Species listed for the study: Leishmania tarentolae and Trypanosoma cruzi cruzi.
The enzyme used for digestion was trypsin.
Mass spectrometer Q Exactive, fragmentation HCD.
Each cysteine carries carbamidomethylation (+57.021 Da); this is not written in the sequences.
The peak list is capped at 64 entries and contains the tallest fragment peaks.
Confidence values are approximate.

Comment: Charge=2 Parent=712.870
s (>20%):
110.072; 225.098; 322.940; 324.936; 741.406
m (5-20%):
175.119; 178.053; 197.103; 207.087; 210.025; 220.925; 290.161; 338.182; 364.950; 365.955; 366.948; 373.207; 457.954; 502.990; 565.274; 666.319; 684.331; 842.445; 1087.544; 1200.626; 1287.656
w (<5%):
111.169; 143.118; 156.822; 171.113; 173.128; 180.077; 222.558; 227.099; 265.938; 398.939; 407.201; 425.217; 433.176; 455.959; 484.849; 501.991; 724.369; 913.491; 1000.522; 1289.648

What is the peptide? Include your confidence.
HSLSSATPPPFQR
Assignment confidence: confident

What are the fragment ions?
y1	175.119
y6	741.406
y7	842.445
y8	913.491
y9	1000.522
y10	1087.544
y11	1200.626
y12	1287.656
b2	225.098
b3	338.182
b4	425.217
b7	684.331
y6-NH3	724.369
b2-H2O	207.087
b4-H2O	407.201
b6-H2O	565.274
b7-H2O	666.319
a2	197.103
imm. H	110.072

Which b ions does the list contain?
b2, b3, b4 and b7.

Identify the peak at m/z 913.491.
The annotation at m/z 913.491 is y8, which stands for the last 8 residues (ATPPPFQR), charge 1+.